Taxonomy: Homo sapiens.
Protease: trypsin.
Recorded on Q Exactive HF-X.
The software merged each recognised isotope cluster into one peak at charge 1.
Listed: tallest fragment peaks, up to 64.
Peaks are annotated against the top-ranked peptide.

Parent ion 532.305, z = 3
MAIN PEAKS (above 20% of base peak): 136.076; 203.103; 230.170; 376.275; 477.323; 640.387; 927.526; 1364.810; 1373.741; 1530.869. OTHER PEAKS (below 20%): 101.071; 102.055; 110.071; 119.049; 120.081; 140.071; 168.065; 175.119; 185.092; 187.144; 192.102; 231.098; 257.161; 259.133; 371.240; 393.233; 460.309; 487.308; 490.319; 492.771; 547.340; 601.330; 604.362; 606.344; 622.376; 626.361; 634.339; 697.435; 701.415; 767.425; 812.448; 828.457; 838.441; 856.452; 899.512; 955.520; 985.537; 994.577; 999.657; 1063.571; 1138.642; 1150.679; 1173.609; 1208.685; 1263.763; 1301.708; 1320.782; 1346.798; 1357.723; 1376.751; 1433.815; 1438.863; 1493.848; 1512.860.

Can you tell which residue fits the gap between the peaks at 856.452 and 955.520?
The observed gap, 99.068, agrees with the residue mass of valine (V), 99.068.

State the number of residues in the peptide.
It has 12 residues.

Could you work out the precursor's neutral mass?
The value is 1593.893 Da, the product of (m/z − 1.00728) and 3.

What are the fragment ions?
y_1 at 376.275; y_2 at 477.323; y_3 at 640.387; y_7 at 994.577; y_8 at 1150.679; y_9 at 1263.763; y_10 at 1364.810; y_11 at 1493.848; b_2 at 231.098; b_5 at 601.330; b_8 at 856.452; b_9 at 955.520; y_3-H2O at 622.376; y_10-H2O at 1346.798; b_8-H2O at 838.441; a_2 at 203.103; a_8 at 828.457; a_9 at 927.526; int(TIR) at 371.240; E immonium at 102.055; Y immonium at 136.076; intact tag at 230.170

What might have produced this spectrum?
TETIRPASVYTK(+229.16)
Probability correct: 99%